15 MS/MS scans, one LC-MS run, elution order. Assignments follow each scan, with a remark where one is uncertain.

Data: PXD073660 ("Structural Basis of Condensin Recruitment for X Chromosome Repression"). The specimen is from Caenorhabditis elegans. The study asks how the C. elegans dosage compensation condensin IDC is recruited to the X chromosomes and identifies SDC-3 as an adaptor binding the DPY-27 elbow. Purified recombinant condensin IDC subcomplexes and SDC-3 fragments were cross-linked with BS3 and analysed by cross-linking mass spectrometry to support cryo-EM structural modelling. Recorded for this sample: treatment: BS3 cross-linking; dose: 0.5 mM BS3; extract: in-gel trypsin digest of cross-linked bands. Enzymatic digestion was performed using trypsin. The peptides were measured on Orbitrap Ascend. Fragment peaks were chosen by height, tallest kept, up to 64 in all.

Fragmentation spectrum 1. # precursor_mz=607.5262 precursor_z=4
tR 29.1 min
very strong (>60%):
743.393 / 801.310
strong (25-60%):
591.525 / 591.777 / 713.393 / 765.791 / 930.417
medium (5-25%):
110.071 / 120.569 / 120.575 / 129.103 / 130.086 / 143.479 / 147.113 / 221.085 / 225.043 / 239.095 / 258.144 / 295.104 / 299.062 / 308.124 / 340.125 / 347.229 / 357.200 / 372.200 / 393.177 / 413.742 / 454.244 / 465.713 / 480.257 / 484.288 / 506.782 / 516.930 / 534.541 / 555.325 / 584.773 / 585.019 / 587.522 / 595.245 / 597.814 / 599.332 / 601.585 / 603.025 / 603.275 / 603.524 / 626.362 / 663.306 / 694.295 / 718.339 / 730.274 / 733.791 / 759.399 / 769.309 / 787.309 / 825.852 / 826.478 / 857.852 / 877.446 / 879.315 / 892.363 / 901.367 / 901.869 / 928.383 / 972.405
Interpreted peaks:
ion	m/z
b13++	801.310
y7	713.393
b12++	765.791
precursor-CH4SO++++ 13C	591.777
precursor-CH4SO++++	591.525
precursor-NH3++++	603.275
b15-H2O++	892.363
b14++	857.852
precursor-NH3++++ 13C	603.524
y6	626.362
y5	555.325
precursor-H2O++++	603.025
y14+++	516.930
b7	879.315
y7++	357.200
b11++	730.274
imm(H)	110.071
y4	484.288
y1	147.113
y8++	413.742
b15++ 13C	901.869
b13+++	534.541
y1-H2O	129.103
b17++	972.405
y8	826.478
y1-NH3	130.086
b15++	901.367
b18+++	694.295
y3	347.229
Best candidate: M(ox)EESRDDQH(cam)EEAALSAAHLSK
Match confidence: tentative
Also possible: M(ox)EESRDDQHE(cam)EAALSAAHLSK (speculative); M(ox)EESRDDQHEE(cam)AALSAAHLSK (speculative)
Observed mass: 2426.076 Da

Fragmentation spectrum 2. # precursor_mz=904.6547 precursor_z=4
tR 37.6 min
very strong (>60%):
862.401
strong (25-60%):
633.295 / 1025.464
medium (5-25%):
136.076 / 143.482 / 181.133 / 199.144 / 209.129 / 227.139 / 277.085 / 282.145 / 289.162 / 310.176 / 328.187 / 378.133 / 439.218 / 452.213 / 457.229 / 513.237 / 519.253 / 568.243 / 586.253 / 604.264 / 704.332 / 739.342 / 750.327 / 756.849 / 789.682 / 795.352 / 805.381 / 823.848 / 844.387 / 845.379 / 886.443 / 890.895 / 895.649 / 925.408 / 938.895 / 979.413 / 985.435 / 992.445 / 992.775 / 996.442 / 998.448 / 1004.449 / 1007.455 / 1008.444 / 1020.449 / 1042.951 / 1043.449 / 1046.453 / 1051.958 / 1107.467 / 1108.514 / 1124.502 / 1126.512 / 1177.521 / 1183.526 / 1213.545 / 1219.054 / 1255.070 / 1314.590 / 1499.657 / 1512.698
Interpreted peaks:
ion	m/z
y8	862.401
y9	1025.464
y5	633.295
y6	704.332
y7	805.381
y10	1126.512
imm(Y)	136.076
y11	1213.545
int. TEM(ox)	378.133
y12	1314.590
y9-H2O	1007.455
y14	1512.698
y27+++	1004.449
y8-H2O	844.387
y8-NH3	845.379
b18-H2O++	1043.449
y9++	513.237
y14++	756.849
y4	519.253
y2	289.162
b17-H2O++	979.413
y9-NH3	1008.444
y21++	1183.526
int. EM(ox)	277.085
y22++	1219.054
Best candidate: (carb)-ALTEM(ox)PDYQAADERPNNQPTTSTYGTANTENR
Match confidence: speculative
Observed mass: 3614.590 Da

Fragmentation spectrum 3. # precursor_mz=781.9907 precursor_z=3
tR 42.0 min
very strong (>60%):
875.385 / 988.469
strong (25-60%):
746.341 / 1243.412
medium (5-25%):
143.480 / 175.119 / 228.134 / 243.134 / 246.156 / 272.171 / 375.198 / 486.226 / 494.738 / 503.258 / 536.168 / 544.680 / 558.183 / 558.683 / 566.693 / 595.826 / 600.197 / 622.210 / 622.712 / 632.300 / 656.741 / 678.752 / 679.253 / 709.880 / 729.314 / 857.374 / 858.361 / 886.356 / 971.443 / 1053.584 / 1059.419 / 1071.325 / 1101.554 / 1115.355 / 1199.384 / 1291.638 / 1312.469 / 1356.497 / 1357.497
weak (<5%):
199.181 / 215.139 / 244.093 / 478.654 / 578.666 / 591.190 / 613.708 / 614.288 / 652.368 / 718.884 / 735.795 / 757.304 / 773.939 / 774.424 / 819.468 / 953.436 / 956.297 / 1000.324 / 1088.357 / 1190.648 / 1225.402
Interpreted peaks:
ion	m/z
y7	875.385
y8	988.469
y6	746.341
b10	1243.412
y4	503.258
y7-NH3	858.361
y5	632.300
y9	1101.554
y2	246.156
b11 13C	1357.497
y7-H2O	857.374
b11	1356.497
y1	175.119
b2	228.134
b9	1115.355
y8-NH3	971.443
y3	375.198
y8++	494.738
y6-NH3	729.314
y4-NH3	486.226
int. LE	243.134
int. DQ	244.093
y5-H2O	614.288
b8	1000.324
b10-H2O	1225.402
int. LT	215.139
Best candidate: VQLTQM(ox)DDDQLLENEQEAR, carrying an iron(III) ion in place of three protons (+52.911 Da) at an undetermined site
Match confidence: good
Protein match: Condensin complex subunit 1 (dpy-28, Q9U2M1); Observed mass: 2342.950 Da

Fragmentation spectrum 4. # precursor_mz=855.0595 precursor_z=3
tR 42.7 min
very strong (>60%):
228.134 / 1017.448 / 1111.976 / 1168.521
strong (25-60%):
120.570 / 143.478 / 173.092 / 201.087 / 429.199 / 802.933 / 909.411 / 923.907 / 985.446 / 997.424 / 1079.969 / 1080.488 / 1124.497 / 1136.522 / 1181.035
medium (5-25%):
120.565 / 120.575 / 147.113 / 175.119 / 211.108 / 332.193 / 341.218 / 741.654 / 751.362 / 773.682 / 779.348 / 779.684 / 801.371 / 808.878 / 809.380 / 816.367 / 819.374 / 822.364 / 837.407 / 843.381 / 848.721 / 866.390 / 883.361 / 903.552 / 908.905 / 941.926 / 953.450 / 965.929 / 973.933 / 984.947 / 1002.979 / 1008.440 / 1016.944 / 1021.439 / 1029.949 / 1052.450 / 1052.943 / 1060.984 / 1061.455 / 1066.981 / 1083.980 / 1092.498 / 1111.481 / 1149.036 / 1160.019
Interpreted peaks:
ion	m/z
y18++	1111.976
y19++	1168.521
b2	228.134
y19-CH4SO++	1136.522
y16++	997.424
y15++	923.907
y17++	1061.455
y19+++ 13C	779.684
y17-NH3++	1052.943
y14++	866.390
y1	175.119
y12++	751.362
y13++ 13C	809.380
y17-H2O++	1052.450
y19+++	779.348
b2-NH3	211.108
y18+++	741.654
y13++	808.878
b3	341.218
Best candidate: VQLTQM(ox)DDDQLLEN(deam)EQEARDR
Match confidence: tentative
Also possible: VQLTQM(ox)DDDQLLENEQ(deam)EARDR (speculative); VQLTQM(ox)DDDQ(deam)LLENEQEARDR (speculative)
Protein match: Condensin complex subunit 1 (dpy-28, Q9U2M1); Observed mass: 2562.157 Da

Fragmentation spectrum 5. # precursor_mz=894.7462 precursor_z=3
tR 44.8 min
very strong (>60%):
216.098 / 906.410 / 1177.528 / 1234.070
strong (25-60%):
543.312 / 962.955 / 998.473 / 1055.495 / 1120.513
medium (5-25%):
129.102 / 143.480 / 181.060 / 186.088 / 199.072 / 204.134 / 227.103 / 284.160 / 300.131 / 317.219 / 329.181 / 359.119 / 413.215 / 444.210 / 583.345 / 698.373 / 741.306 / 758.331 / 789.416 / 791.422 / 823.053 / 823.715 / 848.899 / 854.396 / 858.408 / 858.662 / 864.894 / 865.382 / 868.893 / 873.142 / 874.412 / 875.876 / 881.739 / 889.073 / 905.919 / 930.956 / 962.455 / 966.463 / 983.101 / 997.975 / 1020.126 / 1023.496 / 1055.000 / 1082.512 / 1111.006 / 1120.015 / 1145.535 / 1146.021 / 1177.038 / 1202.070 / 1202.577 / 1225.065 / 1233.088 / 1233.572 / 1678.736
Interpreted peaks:
ion	m/z
b2	216.098
y21++	1234.070
y20++	1177.528
y15++	906.410
y16++	962.955
y18++	1055.495
y5	543.312
y19++ 13C	1120.513
y17++	998.473
precursor-NH3+++	889.073
y21-CH4SO++ 13C	1202.577
b3	329.181
y19++	1120.015
y14++	848.899
y3	317.219
int. NA	186.088
y2	204.134
y21-CH4SO++	1202.070
y21+++	823.053
y7	789.416
b2-NH3	199.072
y20-CH4SO++	1145.535
b4	444.210
y19-H2O++	1111.006
b7	758.331
y15-CH4SO++	874.412
y16-CH4SO++	930.956
int. PE	227.103
b7-NH3	741.306
b8-NH3	854.396
y21-H2O++	1225.065
int. DEN	359.119
y18-CH4SO++	1023.496
y1-H2O	129.102
Best candidate: SQLDENAIDEQESYRN(deam)M(ox)VPEIGK
Match confidence: fair
Also possible: SQLDENAIDEQ(deam)ESYRNM(ox)VPEIGK (speculative)
Protein match: Condensin complex subunit dpy-26 (dpy-26, G5EGE9); Observed mass: 2681.217 Da

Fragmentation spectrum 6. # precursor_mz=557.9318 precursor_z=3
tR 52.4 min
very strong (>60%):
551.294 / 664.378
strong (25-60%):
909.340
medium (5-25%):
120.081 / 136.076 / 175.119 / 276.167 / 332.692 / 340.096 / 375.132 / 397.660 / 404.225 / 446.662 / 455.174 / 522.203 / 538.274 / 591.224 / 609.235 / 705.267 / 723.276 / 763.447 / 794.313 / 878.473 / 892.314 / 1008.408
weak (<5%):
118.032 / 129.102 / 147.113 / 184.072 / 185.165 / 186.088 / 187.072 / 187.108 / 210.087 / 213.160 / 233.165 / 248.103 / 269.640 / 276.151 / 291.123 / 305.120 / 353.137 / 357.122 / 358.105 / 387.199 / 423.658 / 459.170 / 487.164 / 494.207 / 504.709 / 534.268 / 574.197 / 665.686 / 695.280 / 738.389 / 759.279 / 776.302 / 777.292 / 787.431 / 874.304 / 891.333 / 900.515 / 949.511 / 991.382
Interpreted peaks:
ion	m/z
y4	551.294
y5	664.378
b8	909.340
y6	763.447
y3	404.225
y7	878.473
b3	375.132
b4	522.203
imm(F)	120.081
b7	794.313
b6	723.276
y1	175.119
b9	1008.408
y2	276.167
b8-NH3	892.314
b6-H2O	705.267
b5	609.235
y5++	332.692
b5-H2O	591.224
b3-H2O	357.122
b3-NH3	358.105
a4	494.207
int. VL-CO	185.165
b9-NH3	991.382
b8-H2O	891.333
y3-NH3	387.199
b7-H2O	776.302
int. AD	187.072
int. VL	213.160
y4++	276.151
b7-NH3	777.292
y8	949.511
b2-H2O	210.087
y4-NH3	534.268
a6	695.280
int. NA	186.088
Best candidate: (ac)-QGM(ox)FSNADVLFQTR
Match confidence: fair
Observed mass: 1670.774 Da

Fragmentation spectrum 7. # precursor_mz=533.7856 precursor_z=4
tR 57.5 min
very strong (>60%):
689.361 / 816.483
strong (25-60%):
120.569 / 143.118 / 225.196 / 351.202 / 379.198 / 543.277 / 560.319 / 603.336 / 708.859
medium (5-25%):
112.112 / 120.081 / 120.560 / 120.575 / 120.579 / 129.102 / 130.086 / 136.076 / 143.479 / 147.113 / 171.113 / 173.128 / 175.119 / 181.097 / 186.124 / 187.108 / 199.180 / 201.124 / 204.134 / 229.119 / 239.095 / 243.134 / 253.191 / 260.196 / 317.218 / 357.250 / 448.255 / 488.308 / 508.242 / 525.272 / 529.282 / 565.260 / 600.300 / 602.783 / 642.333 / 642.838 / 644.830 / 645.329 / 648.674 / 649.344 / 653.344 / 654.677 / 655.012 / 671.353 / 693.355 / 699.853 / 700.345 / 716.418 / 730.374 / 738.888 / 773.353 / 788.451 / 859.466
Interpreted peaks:
ion	m/z
y5	603.336
b5	543.277
b12++	708.859
y1-H2O	129.102
y1	147.113
imm(F)	120.081
y2	260.196
y1-NH3	130.086
y12++	738.888
y6	716.418
b12-NH3++	700.345
b11++ 13C	645.329
b11++	644.830
y4	488.308
y12-NH3++	730.374
precursor-H2O++++	529.282
b12-H2O++	699.853
b2	186.124
b5-H2O	525.272
Best candidate: KGIEDLGEK(cam)FNQLDLDLK
Match confidence: tentative
Also possible: KGIEDLGE(cam)KFNQLDLDLK (speculative)
Observed mass: 2131.113 Da

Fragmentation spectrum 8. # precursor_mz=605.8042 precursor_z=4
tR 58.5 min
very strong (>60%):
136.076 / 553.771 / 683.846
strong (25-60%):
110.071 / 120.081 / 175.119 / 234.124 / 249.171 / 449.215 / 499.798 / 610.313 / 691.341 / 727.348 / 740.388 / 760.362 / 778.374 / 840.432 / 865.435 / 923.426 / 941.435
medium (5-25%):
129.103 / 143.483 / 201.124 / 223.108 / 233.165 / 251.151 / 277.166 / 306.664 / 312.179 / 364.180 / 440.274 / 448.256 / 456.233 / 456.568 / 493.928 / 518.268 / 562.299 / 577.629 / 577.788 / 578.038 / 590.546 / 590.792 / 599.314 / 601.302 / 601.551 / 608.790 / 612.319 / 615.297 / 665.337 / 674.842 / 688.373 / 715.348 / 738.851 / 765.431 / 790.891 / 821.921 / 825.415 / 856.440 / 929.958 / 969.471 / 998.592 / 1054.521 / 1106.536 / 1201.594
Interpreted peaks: -
Best candidate: not identified
Observed mass: 2419.188 Da

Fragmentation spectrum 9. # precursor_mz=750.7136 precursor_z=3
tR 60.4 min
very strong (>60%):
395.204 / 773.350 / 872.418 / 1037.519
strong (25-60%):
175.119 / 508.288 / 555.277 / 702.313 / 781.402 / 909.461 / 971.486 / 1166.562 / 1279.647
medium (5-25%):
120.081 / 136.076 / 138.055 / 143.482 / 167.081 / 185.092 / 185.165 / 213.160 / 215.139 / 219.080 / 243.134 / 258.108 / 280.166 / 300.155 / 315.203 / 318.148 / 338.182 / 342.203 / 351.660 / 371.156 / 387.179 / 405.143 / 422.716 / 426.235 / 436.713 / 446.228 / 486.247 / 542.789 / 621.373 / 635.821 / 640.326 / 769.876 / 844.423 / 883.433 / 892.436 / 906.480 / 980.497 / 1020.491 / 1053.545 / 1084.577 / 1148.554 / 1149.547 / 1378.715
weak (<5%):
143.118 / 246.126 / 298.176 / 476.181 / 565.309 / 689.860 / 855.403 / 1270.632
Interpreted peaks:
ion	m/z
y9	1037.519
b7	773.350
b8	872.418
y3	395.204
y10	1166.562
y6	781.402
b9	971.486
y7	909.461
b6	702.313
y4	508.288
y11	1279.647
y1	175.119
b5	555.277
y8	980.497
y12	1378.715
y5	621.373
b4	426.235
int. LEG	300.155
int. LE	243.134
imm(Y)	136.076
y2	338.182
b2	185.092
a8	844.423
int. VL	213.160
int. M(ox)AV	318.148
int. M(ox)A	219.080
y7-NH3	892.436
int. VL-CO	185.165
int. QEM(ox)	405.143
y11++	640.326
y10-H2O 13C	1149.547
b3-H2O	280.166
b10	1084.577
int. QE	258.108
int. VLE	342.203
y10-H2O	1148.554
y9-NH3	1020.491
b2-H2O	167.081
int. LE-CO	215.139
y12++	689.860
b3	298.176
int. QEM(ox)A	476.181
b12	1270.632
Best candidate: (+26)-ASIQEM(ox)AVVLEGAQC(cam)IIGYR
Match confidence: tentative
Observed mass: 2249.119 Da

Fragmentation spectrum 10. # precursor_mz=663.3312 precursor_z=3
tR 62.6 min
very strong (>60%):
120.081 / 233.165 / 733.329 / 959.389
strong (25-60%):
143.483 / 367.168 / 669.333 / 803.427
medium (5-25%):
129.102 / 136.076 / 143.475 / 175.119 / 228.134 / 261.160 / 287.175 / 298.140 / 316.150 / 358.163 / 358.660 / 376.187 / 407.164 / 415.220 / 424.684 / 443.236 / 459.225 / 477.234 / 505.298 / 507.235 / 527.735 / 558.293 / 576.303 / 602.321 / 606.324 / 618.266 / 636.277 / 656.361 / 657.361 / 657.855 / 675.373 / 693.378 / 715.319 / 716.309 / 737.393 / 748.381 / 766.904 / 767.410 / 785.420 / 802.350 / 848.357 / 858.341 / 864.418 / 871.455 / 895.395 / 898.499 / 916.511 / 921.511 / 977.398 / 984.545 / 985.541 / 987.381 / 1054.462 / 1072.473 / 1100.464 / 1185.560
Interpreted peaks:
ion	m/z
y6	733.329
imm(F)	120.081
a2	233.165
y8	959.389
y6++	367.168
y6-CH4SO	669.333
b7	803.427
y8-CH4SO	895.395
b8	916.511
b8-H2O	898.499
y9	1072.473
y4	507.235
b5	576.303
b2	261.160
int. VQ	228.134
b3	376.187
b6-H2O	657.361
y6-H2O	715.319
b7-H2O	785.420
y15++	864.418
b5-H2O	558.293
y5-H2O	618.266
y6-NH3	716.309
y9-H2O++	527.735
int. DTV-H2O	298.140
y9-H2O	1054.462
b6	675.373
y1	175.119
y7	848.357
y10	1185.560
int. DTV	316.150
int. DTVV	415.220
y4-CH4SO	443.236
b4-H2O	459.225
y6-H2O++	358.163
b4	477.234
y5	636.277
y7++	424.684
y6-NH3++	358.660
Best candidate: FLDTVVQLLE(-h2o)DPENM(ox)AR
Match confidence: good
PTMs: dehydration on E10 and oxidation on M15; Explained intensity: 71%; Cleavages seen: 13 of 16; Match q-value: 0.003; Protein match: Condensin complex subunit 1 (dpy-28, Q9U2M1); Observed mass: 1986.972 Da

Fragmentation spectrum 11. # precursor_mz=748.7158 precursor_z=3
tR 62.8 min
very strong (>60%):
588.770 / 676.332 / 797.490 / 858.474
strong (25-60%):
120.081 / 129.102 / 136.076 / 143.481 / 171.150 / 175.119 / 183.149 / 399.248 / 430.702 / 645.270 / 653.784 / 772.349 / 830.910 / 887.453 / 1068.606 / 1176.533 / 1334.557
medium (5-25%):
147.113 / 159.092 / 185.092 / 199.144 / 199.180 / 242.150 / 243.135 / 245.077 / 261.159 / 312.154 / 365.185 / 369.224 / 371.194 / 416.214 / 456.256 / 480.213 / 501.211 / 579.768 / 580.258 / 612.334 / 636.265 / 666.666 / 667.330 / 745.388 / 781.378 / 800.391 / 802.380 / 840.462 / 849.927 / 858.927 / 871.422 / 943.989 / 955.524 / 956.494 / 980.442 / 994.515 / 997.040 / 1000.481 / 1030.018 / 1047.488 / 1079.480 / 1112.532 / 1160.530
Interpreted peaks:
ion	m/z
y6	676.332
y10++	588.770
b8	858.474
y10	1176.533
b10	1068.606
imm(F)	120.081
y7-H2O++	430.702
y1-H2O	129.102
y10-NH3++	580.258
b7	745.388
b9	955.524
int. PSNW(ox)	501.211
y10-CH4SO	1112.532
y4	480.213
y6-CH4SO	612.334
int. LQE	371.194
y1	147.113
y10-H2O++	579.768
b8-H2O	840.462
imm(W)	159.092
y9	1079.480
y3	365.185
y4-CH4SO	416.214
int. PVD	312.154
Best candidate: GLGFLQEIPIPSNW(ox)PVDAM(ox)K
Match confidence: tentative
Observed mass: 2243.126 Da

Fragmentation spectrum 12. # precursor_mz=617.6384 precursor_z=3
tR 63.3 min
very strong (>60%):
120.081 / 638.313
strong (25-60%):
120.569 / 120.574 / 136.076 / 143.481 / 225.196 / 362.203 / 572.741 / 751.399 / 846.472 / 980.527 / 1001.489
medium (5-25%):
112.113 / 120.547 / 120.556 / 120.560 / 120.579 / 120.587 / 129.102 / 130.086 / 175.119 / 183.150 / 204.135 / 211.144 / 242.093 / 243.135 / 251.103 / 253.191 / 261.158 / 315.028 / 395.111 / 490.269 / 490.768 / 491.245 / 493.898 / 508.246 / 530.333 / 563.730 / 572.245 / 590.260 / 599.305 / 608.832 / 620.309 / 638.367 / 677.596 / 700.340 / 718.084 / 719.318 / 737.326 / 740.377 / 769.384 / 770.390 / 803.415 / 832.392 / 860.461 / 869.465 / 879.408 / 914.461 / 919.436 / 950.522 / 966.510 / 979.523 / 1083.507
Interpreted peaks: -
Best candidate: unknown
Observed mass: 1849.893 Da

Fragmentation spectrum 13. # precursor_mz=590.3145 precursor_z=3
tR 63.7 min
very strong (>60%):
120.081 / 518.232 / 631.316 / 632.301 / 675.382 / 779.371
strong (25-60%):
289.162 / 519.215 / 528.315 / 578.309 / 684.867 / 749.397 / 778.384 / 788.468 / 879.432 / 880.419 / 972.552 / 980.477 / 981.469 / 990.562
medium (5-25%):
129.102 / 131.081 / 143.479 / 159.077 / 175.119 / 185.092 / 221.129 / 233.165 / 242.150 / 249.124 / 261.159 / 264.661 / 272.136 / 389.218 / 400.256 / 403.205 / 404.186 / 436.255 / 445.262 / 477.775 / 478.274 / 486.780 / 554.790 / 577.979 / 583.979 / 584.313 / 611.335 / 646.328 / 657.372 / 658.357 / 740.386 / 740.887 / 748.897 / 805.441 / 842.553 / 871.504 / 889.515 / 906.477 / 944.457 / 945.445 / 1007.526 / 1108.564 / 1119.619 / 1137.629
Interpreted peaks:
ion	m/z
imm(F)	120.081
y5	632.301
b6	675.382
y6	779.371
y4	519.215
y8	981.469
y7	880.419
y2	289.162
b7	788.468
b5	528.315
b9-H2O	972.552
b9	990.562
b8	889.515
int. FL-CO	233.165
b10	1137.629
b8-H2O	871.504
int. TF-CO	221.129
b9-H2O++	486.780
y3	404.186
b13++	740.887
b8++	445.262
b4	400.256
y1	175.119
precursor-H2O+++	584.313
int. IQ	242.150
int. TF	249.124
int. SA	159.077
int. SA-CO	131.081
int. FL	261.159
int. IQF	389.218
b10-H2O	1119.619
b6-NH3	658.357
b5++	264.661
y2-NH3	272.136
b8-H2O++	436.255
b6-H2O	657.372
Best candidate: KSAIQFLTTFLDN(deam)NR
Match confidence: good
PTMs: deamidation on N13; Explained intensity: 62%; Cleavages seen: 11 of 14; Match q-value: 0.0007; Protein match: Condensin complex subunit 1 (dpy-28, Q9U2M1); Observed mass: 1767.922 Da

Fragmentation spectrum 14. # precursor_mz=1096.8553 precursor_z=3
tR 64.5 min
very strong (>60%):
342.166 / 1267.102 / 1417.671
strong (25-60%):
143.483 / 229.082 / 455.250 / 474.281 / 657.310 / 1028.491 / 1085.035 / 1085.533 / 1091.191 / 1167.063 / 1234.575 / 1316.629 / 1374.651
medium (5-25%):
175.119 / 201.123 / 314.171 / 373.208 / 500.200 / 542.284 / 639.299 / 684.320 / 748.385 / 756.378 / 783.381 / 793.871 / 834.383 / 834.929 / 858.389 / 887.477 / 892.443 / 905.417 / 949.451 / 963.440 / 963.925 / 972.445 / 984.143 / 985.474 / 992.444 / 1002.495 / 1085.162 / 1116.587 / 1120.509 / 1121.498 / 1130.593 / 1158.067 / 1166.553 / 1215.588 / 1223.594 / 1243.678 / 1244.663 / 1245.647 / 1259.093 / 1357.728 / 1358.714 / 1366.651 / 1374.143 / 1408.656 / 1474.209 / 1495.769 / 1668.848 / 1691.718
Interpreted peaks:
ion	m/z
y25++	1417.671
b3	342.166
y22++	1267.102
y19++ 13C	1085.533
b13-NH3	1374.651
y18++	1028.491
b2	229.082
precursor-NH3+++	1091.191
b6	657.310
y20++ 13C	1167.063
y19++	1085.035
y23++	1316.629
y3	474.281
b4	455.250
y7	887.477
y21++	1223.594
y20++	1166.553
y20-NH3++	1158.067
b10	1120.509
y11	1358.714
y24++	1374.143
y10	1243.678
y8	1002.495
b6-H2O	639.299
y8-NH3	985.474
y16++	949.451
y1	175.119
y26++	1474.209
y25-H2O++	1408.656
a3	314.171
y12++	748.385
b5	542.284
y9	1130.593
y12	1495.769
b7	756.378
b11-H2O	1215.588
int. LS	201.123
Best candidate: (ac)-ADLLSDVSNYISADDTAHDLKDANIDWLR
Match confidence: good
PTMs: acetylation on the N-terminus; Explained intensity: 73%; Cleavages seen: 19 of 28; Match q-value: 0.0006; Protein match: Condensin complex subunit dpy-26 (dpy-26, G5EGE9); Observed mass: 3287.544 Da

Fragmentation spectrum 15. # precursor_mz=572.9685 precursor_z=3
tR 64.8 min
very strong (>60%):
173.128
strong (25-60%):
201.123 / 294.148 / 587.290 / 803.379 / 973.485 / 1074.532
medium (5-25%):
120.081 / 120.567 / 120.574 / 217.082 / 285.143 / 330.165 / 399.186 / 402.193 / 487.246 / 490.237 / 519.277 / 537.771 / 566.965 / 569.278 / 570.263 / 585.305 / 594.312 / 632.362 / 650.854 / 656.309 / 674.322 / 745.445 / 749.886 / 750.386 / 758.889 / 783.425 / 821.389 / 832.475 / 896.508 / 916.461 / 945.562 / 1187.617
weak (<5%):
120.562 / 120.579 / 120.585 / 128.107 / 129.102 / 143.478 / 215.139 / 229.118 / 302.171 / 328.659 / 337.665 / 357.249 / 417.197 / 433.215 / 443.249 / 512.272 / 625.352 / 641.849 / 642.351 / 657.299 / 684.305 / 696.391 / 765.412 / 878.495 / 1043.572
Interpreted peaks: -
Best candidate: none found
Observed mass: 1715.884 Da